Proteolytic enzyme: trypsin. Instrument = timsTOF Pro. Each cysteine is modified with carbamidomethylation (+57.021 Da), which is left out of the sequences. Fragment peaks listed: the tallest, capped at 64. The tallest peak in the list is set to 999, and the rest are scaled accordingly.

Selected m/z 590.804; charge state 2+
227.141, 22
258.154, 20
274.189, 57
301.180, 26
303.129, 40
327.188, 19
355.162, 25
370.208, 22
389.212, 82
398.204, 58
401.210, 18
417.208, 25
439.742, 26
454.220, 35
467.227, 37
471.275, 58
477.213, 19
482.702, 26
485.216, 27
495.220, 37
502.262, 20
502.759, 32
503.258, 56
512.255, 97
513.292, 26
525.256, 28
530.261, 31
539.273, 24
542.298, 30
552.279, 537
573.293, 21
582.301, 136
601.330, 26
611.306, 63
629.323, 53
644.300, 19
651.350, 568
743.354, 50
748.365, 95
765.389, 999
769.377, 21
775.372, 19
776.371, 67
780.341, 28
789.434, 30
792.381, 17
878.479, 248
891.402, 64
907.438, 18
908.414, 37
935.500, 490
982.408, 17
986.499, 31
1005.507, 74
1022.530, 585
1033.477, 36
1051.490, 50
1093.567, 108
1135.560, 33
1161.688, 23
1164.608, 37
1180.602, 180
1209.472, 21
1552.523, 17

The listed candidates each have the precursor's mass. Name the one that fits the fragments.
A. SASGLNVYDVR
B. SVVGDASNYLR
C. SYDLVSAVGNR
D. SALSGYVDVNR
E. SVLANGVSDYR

A. In terms of matched b and y ions, the counts are 14 for A, 1 for B, 1 for C, 4 for D and 2 for E.

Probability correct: 99%
Matched peaks: y2 at 274.189, y3 at 389.212, y4 at 552.279, y5 at 651.350, y6 at 765.389, y7 at 878.479, y7^2 at 439.742, y8 at 935.500, y9 at 1022.530, y10 at 1093.567, b4 at 303.129, b6 at 530.261, b7 at 629.323, b8 at 792.381, y6-NH3 at 748.365, y9-NH3 at 1005.507, y9-H2O^2 at 502.759, y9-NH3^2 at 503.258, b5-H2O at 398.204, b6-H2O at 512.255, b7-H2O at 611.306, b8-NH3 at 775.372, a6 at 502.262, a7 at 601.330, precursor at 1180.602